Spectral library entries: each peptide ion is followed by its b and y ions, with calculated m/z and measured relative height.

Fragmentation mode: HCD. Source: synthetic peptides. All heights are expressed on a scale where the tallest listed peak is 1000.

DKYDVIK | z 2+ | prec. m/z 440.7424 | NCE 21
147.113  340 = y(1)
244.129  200 = b(2)
260.197  80 = y(2)
359.265  140 = y(3)
383.229  760 = y(6)++
407.193  50 = b(3)
474.292  120 = y(4)
522.219  140 = b(4)
621.288  150 = b(5)
637.356  1000 = y(5)
734.372  210 = b(6)

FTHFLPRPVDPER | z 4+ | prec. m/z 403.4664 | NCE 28
175.119  200 = y(1)
201.111  190 = y(3)++
249.123  10 = b(2)
267.129  20 = b(4)++
300.501  10 = b(7)+++
304.162  130 = y(2)
322.510  20 = y(8)+++
323.671  10 = b(5)++
332.852  20 = b(8)+++
372.197  20 = b(6)++
386.182  340 = b(3)
401.214  1000 = y(3)
434.735  20 = y(7)++
450.248  30 = b(7)++
454.914  150 = y(11)+++
483.262  880 = y(8)++
488.597  350 = y(12)+++
498.774  40 = b(8)++
516.241  40 = y(4)
533.251  130 = b(4)
539.804  130 = y(9)++
548.309  110 = b(9)++
605.822  70 = b(10)++
613.338  440 = y(10)++
646.335  40 = b(5)
712.362  80 = y(6)

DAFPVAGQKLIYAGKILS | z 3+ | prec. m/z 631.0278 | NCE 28
106.050  70 = y(1)
187.071  190 = b(2)
219.134  50 = y(2)
334.140  170 = b(3)
376.221  50 = y(7)++
431.193  20 = b(4)
457.740  20 = b(9)++
517.334  100 = y(5)
530.261  10 = b(5)
570.824  10 = b(11)++
588.372  90 = y(6)
601.298  30 = b(6)
645.893  90 = y(12)++
681.411  240 = y(13)++
687.874  40 = b(13)++
716.385  30 = b(14)++
730.945  120 = y(14)++
751.435  240 = y(7)
779.472  1000 = y(15)++
836.975  20 = b(16)++
853.006  70 = y(16)++
864.519  60 = y(8)
914.473  20 = b(9)
977.603  20 = y(9)
1027.557  50 = b(10)
1140.641  20 = b(11)

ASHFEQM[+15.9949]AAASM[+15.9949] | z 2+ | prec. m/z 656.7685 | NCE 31
159.076  30 = b(2)
166.053  640 = y(1)
253.085  1000 = y(2)
296.135  80 = b(3)
324.122  230 = y(3)
395.159  50 = y(4)
424.174  110 = b(7)++
443.204  50 = b(4)
459.692  190 = b(8)++
495.211  120 = b(9)++
530.729  30 = b(10)++
572.246  90 = b(5)
700.305  110 = b(6)
847.340  150 = b(7)
918.377  200 = b(8)
989.415  370 = b(9)
1060.452  240 = b(10)
1147.484  70 = b(11)

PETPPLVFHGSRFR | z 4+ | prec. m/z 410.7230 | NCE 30
175.119  90 = y(1)
227.103  110 = b(2)
253.805  70 = y(6)+++
302.828  50 = y(7)+++
311.675  110 = y(5)++
322.187  30 = y(2)
328.150  170 = b(3)
335.851  20 = y(8)+++
380.204  490 = y(6)++
405.896  90 = y(10)+++
425.203  130 = b(4)
438.247  210 = y(11)+++
453.738  1000 = y(7)++
503.272  920 = y(8)++
522.256  80 = b(5)
559.815  310 = y(9)++
565.320  20 = y(4)
608.341  500 = y(10)++
622.342  90 = y(5)
635.340  140 = b(6)
656.867  90 = y(11)++
734.408  10 = b(7)
759.401  20 = y(6)

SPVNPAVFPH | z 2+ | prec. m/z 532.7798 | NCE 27
156.077  240 = y(1)
185.092  330 = b(2)
253.130  680 = y(2)
284.160  340 = b(3)
334.182  190 = y(6)++
391.203  80 = y(7)++
398.203  600 = b(4)
400.198  310 = y(3)
440.737  20 = y(8)++
489.264  280 = y(9)++
495.256  30 = b(5)
499.266  80 = y(4)
566.293  40 = b(6)
570.303  80 = y(5)
665.362  110 = b(7)
667.356  1000 = y(6)
781.399  390 = y(7)
812.430  100 = b(8)
880.468  140 = y(8)
909.483  20 = b(9)

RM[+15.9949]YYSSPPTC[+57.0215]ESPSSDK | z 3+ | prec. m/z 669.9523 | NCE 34
147.113  130 = y(1)
262.140  100 = y(2)
267.132  10 = y(5)++
304.144  40 = b(2)
315.639  30 = b(4)++
349.172  110 = y(3)
359.155  20 = b(5)++
436.204  70 = y(4)
451.197  10 = b(7)++
455.185  20 = y(8)++
467.207  170 = b(3)
533.257  490 = y(5)
554.235  210 = y(10)++
602.761  930 = y(11)++
620.289  340 = y(6)
630.270  190 = b(4)
717.302  140 = b(5)
749.331  170 = y(7)
804.334  1000 = b(6)
909.362  260 = y(8)
926.374  10 = y(16)++
1010.410  230 = y(9)
1099.488  20 = b(9)
1107.462  490 = y(10)
1204.515  70 = y(11)

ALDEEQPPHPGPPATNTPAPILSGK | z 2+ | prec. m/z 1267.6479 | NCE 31
147.113  50 = y(1)
185.128  40 = b(2)
204.134  130 = y(2)
291.166  540 = y(3)
300.155  80 = b(3)
404.250  570 = y(4)
429.198  70 = b(4)
517.334  30 = y(5)
558.241  150 = b(5)
614.387  1000 = y(6)
685.424  70 = y(7)
686.299  210 = b(6)
759.420  60 = y(16)++
769.368  20 = b(15)++
782.477  510 = y(8)
783.352  40 = b(7)
827.949  80 = y(17)++
876.476  40 = y(18)++
876.913  50 = b(17)++
880.405  20 = b(8)
883.525  100 = y(9)
925.002  850 = y(19)++
960.958  60 = b(19)++
989.031  40 = y(20)++
997.568  40 = y(10)
1009.484  40 = b(20)++
1017.464  590 = b(9)
1053.553  40 = y(21)++
1066.026  40 = b(21)++
1098.615  60 = y(11)
1118.074  110 = y(22)++
1122.568  20 = b(22)++
1169.652  10 = y(12)
1171.538  150 = b(11)
1175.587  30 = y(23)++
1194.595  10 = b(24)++
1266.705  20 = y(13)
1363.758  160 = y(14)
1420.779  40 = y(15)
1436.680  50 = b(14)
1517.832  570 = y(16)
1537.728  30 = b(15)
1651.771  60 = b(16)
1654.891  30 = y(17)
1751.944  50 = y(18)
1752.819  130 = b(17)
1848.997  70 = y(19)
1920.909  140 = b(19)

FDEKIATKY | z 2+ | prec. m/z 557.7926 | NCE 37
182.081  1000 = y(1)
263.103  530 = b(2)
310.176  380 = y(2)
362.224  40 = y(6)++
392.145  210 = b(3)
411.224  150 = y(3)
482.261  240 = y(4)
520.240  110 = b(4)
595.345  140 = y(5)
633.324  190 = b(5)
704.361  130 = b(6)
723.440  100 = y(6)
805.409  60 = b(7)
852.483  110 = y(7)
967.509  90 = y(8)

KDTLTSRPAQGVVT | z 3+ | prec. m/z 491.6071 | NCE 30
120.066  570 = y(1)
219.134  220 = y(2)
244.129  70 = b(2)
345.177  30 = b(3)
401.725  20 = b(7)++
458.261  30 = b(4)
485.769  30 = b(9)++
549.799  110 = b(10)++
559.309  20 = b(5)
564.822  20 = y(11)++
578.309  850 = b(11)++
615.346  30 = y(12)++
627.844  1000 = b(12)++
677.378  230 = b(13)++
802.442  20 = b(7)
1098.590  20 = b(10)
1155.612  40 = b(11)
1254.680  30 = b(12)

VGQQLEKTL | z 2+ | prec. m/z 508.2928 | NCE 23
132.102  420 = y(1)
157.097  220 = b(2)
233.150  850 = y(2)
285.156  590 = b(3)
361.245  680 = y(3)
366.219  20 = y(6)++
392.222  120 = b(7)++
413.214  400 = b(4)
430.248  630 = y(7)++
442.745  1000 = b(8)++
458.759  170 = y(8)++
490.287  810 = y(4)
526.298  400 = b(5)
603.371  730 = y(5)
655.341  570 = b(6)
731.430  840 = y(6)
783.436  630 = b(7)
859.488  170 = y(7)
884.484  670 = b(8)
916.510  880 = y(8)

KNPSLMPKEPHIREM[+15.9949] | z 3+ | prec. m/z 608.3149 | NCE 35
166.053  889 = y(1)
243.145  333 = b(2)
295.096  28 = y(2)
351.174  278 = y(5)++
399.700  500 = y(6)++
451.197  139 = y(3)
528.269  111 = y(8)++
540.314  28 = b(5)
564.281  278 = y(4)
576.795  666 = y(9)++
642.315  194 = y(10)++
671.354  111 = b(6)
698.857  83 = y(11)++
701.340  167 = y(5)
742.373  83 = y(12)++
790.900  555 = y(13)++
798.393  1000 = y(6)
847.921  111 = y(14)++
927.435  194 = y(7)
1055.530  83 = y(8)
1152.583  444 = y(9)
1283.624  56 = y(10)

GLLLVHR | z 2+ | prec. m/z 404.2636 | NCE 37
171.113  370 = b(2)
175.119  890 = y(1)
262.669  20 = y(4)++
284.197  180 = b(3)
312.178  380 = y(2)
319.211  30 = y(5)++
411.246  820 = y(3)
524.330  1000 = y(4)
637.414  660 = y(5)

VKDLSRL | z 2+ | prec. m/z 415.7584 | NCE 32
228.171  30 = b(2)
343.198  20 = b(3)
366.224  240 = y(6)++
375.235  100 = y(3)
488.319  260 = y(4)
603.346  1000 = y(5)
731.441  160 = y(6)